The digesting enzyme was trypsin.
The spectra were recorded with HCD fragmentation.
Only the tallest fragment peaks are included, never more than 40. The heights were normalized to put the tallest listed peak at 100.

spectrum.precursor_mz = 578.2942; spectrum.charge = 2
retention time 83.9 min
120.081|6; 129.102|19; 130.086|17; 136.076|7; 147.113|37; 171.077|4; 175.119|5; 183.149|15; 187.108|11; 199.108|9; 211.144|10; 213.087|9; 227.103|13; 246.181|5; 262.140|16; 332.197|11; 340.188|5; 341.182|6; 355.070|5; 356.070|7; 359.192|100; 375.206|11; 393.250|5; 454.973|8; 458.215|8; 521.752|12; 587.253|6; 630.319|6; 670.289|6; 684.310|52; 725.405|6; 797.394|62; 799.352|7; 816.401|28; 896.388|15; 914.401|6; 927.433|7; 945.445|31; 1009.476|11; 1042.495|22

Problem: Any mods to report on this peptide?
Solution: The answer is no.

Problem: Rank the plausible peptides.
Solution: LPEWRDPDK
Match confidence: very strong, 99%

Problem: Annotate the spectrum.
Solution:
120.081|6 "?"; 129.102|19 "y(1)-H2O"; 130.086|17 "y(1)-NH3"; 136.076|7 "?"; 147.113|37 "y(1)"; 171.077|4 "?"; 175.119|5 "?"; 183.149|15 "a(2)"; 187.108|11 "?"; 199.108|9 "int PE-CO"; 211.144|10 "b(2)"; 213.087|9 "int DP"; 227.103|13 "int PE"; 246.181|5 "?"; 262.140|16 "y(2)"; 332.197|11 "?"; 340.188|5 "b(3)"; 341.182|6 "y(3)-H2O"; 355.070|5 "?"; 356.070|7 "?"; 359.192|100 "y(3)"; 375.206|11 "?"; 393.250|5 "?"; 454.973|8 "?"; 458.215|8 "int WRD"; 521.752|12 "y(8)++"; 587.253|6 "?"; 630.319|6 "y(5)"; 670.289|6 "?"; 684.310|52 "int PEWRD"; 725.405|6 "?"; 797.394|62 "b(6)"; 799.352|7 "?"; 816.401|28 "y(6)"; 896.388|15 "?"; 914.401|6 "?"; 927.433|7 "y(7)-H2O"; 945.445|31 "y(7)"; 1009.476|11 "b(8)"; 1042.495|22 "y(8)"

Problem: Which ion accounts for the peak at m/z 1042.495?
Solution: The identity of the m/z 1042.495 peak is y(8): the last 8 residues (PEWRDPDK), charge 1+.

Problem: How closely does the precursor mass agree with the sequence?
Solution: m/z calculated: 578.2933. Resulting error: +1.6 ppm.

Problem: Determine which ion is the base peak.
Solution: Peak at m/z 359.192, assigned y(3): the last 3 residues (PDK), charge 1+.